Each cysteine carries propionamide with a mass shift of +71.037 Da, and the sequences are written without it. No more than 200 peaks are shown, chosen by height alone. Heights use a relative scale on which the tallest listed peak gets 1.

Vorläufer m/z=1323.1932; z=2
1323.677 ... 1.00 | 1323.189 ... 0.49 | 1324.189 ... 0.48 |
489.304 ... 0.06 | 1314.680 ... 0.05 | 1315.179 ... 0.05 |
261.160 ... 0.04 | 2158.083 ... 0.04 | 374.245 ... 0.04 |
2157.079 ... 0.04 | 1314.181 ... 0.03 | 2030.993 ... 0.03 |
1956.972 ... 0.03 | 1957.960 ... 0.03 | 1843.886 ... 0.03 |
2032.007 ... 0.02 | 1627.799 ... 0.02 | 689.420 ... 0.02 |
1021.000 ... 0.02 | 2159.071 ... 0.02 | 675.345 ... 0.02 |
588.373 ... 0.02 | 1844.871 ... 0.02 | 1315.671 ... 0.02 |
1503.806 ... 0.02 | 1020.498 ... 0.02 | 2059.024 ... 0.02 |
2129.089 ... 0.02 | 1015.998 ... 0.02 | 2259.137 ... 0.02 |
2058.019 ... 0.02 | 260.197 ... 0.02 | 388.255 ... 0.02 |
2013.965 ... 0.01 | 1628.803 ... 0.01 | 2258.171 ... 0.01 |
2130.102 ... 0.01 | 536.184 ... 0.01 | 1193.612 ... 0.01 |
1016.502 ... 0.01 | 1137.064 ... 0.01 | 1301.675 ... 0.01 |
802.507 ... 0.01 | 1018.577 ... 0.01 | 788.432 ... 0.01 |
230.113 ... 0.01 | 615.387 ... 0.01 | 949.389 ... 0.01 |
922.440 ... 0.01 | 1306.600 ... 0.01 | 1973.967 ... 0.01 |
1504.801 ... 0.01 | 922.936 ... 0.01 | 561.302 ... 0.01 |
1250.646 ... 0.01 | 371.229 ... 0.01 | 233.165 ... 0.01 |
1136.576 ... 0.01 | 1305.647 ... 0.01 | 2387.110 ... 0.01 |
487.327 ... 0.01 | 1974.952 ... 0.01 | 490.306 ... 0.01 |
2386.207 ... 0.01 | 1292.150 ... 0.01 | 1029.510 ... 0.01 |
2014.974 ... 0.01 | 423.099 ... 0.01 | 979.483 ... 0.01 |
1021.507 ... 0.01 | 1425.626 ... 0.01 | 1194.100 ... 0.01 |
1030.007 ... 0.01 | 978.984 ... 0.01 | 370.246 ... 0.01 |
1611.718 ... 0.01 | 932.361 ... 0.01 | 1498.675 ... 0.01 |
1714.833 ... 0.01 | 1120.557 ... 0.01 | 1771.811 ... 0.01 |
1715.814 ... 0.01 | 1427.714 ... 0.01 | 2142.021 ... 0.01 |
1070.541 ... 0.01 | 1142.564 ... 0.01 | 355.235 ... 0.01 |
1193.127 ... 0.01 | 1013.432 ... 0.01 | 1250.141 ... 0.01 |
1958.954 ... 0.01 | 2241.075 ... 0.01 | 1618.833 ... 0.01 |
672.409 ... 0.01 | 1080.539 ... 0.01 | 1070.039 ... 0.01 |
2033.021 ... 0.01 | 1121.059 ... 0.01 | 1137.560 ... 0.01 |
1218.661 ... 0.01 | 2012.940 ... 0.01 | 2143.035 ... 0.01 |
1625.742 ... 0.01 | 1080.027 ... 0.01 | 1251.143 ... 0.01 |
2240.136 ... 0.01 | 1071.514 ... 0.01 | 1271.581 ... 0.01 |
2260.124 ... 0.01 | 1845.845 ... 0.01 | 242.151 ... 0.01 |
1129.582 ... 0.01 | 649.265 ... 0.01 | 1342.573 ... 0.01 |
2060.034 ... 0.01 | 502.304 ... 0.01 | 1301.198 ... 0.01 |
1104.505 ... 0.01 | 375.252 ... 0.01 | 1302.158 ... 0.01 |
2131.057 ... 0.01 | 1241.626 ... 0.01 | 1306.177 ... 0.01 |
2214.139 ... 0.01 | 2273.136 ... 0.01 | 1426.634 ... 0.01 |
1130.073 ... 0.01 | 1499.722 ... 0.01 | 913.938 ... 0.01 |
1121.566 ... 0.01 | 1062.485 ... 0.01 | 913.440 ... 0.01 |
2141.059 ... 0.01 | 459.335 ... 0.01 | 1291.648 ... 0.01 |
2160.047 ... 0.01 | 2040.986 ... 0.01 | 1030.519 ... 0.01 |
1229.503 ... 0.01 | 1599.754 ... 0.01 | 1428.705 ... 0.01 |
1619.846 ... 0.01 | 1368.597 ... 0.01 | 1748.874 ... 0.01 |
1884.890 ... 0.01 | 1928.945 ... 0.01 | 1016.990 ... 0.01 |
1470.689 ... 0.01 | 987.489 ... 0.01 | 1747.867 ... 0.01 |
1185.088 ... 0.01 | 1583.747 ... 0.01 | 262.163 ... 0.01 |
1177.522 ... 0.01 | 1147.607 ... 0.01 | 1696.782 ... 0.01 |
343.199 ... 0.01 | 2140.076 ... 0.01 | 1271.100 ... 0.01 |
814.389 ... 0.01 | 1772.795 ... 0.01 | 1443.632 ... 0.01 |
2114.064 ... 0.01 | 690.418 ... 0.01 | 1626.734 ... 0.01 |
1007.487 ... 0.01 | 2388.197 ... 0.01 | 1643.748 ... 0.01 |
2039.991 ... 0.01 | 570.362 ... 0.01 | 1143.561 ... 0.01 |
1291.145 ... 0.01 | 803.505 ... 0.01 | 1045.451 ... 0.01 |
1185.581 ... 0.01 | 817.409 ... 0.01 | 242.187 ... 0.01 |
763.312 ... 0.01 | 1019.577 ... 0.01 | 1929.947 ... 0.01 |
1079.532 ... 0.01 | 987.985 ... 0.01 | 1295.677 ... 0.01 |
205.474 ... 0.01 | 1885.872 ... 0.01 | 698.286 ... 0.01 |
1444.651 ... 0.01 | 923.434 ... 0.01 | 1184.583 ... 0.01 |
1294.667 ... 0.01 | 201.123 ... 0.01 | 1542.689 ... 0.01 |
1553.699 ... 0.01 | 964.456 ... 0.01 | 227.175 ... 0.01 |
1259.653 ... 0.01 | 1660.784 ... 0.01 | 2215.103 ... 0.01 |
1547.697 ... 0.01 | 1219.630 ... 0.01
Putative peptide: LFILQGPEEDREAESELTVTQLK (confidence 99%)
PTMs: none
Bond coverage: 18 of 22
Protein match: Kanadaptin (SLC4A1AP, Q9BWU0)
Location: 217-239
Measured neutral mass: 2644.372 Da
Order taken from the database: L1-F2, P7-E8, R11-E12, A13-E14
Matched peaks: 201.123: int TV | 227.175: int IL | 230.113: int TQ | 233.165: a2 | 242.151: int LQ | 242.187: y2-H2O | 260.197: y2 | 261.160: b2 | 262.163: b2 M+1 | 343.199: int TQL | 355.235: int ILQ | 370.246: y3-H2O | 371.229: y3-NH3 | 374.245: b3 | 388.255: y3 | 459.335: a4 | 487.327: b4 | 489.304: y4 | 490.306: y4 M+1 | 502.304: int FILQ | 570.362: y5-H2O | 588.373: y5 | 615.387: b5 | 672.409: b6 | 689.420: y6 | 690.418: y6 M+1 | 802.507: y7 | 803.505: y7 M+1 | 913.440: b16-H2O(2+) | 913.938: b16-H2O(2+) M+1 | 922.440: b16(2+) | 922.936: b16(2+) M+1 | 923.434: b16(2+) M+2 | 978.984: b17(2+) | 979.483: b17(2+) M+1 | 987.489: y17(2+) | 987.985: y17(2+) M+1 | 1007.487: y18-NH3(2+) | 1015.998: y18(2+) | 1016.502: y18(2+) M+1 | 1018.577: y9 | 1019.577: y9 M+1 | 1020.498: b18-H2O(2+) | 1021.000: b18-H2O(2+) M+1 | 1021.507: b18-H2O(2+) M+2 | 1029.510: b18(2+) | 1030.007: b18(2+) M+1 | 1070.039: b19-H2O(2+) | 1070.541: b19-H2O(2+) M+1 | 1071.514: y19-NH3(2+) | 1080.027: y19(2+) | 1080.539: y19(2+) M+1 | 1120.557: b20-H2O(2+) | 1121.059: b20-H2O(2+) M+1 | 1121.566: b20-H2O(2+) M+2 | 1136.576: y20(2+) | 1142.564: b10 | 1143.561: b10 M+1 | 1184.583: b21-H2O(2+) | 1185.088: b21-H2O(2+) M+1 | 1185.581: b21-H2O(2+) M+2 | 1193.127: y21(2+) | 1218.661: y11 | 1241.626: b22-NH3(2+) | 1250.141: b22(2+) | 1250.646: b22(2+) M+1 | 1251.143: b22(2+) M+2 | 1314.181: p-H2O(2+) | 1314.680: p-NH3(2+) | 1315.179: p-NH3(2+) M+1 | 1315.671: p-NH3(2+) M+2 | 1323.189: p(2+) | 1427.714: b12 | 1503.806: y13 | 1504.801: y13 M+1 | 1618.833: y14 | 1619.846: y14 M+1 | 1627.799: b14 | 1628.803: b14 M+1 | 1714.833: b15 | 1747.867: y15 | 1748.874: y15 M+1 | 1843.886: b16 | 1956.972: b17 | 1957.960: b17 M+1 | 1958.954: b17 M+2 | 1973.967: y17 | 2013.965: y18-NH3 | 2014.974: y18-NH3 M+1 | 2030.993: y18 | 2032.007: y18 M+1 | 2033.021: y18 M+2 | 2039.991: b18-H2O | 2040.986: b18-H2O M+1 | 2058.019: b18 | 2059.024: b18 M+1 | 2060.034: b18 M+2 | 2129.089: a19 | 2130.102: a19 M+1 | 2140.076: b19-NH3 | 2142.021: y19-NH3 | 2143.035: y19-NH3 M+1 | 2157.079: b19 | 2158.083: b19 M+1 | 2159.071: b19 M+2 | 2240.136: b20-H2O | 2241.075: b20-NH3 | 2386.207: b21

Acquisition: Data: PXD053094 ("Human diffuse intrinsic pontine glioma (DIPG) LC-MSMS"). Organism: Homo sapiens. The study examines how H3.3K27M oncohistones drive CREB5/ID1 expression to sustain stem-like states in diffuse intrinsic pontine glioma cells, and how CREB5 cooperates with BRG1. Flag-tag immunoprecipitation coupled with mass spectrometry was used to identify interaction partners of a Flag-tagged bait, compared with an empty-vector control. Sample conditions: material: anti-Flag immunoprecipitate from whole-cell lysate; extract: Flag affinity pull-down, SDS-PAGE gel bands. Digested with trypsin. Note that the data were acquired on Q Exactive HF with HCD fragmentation.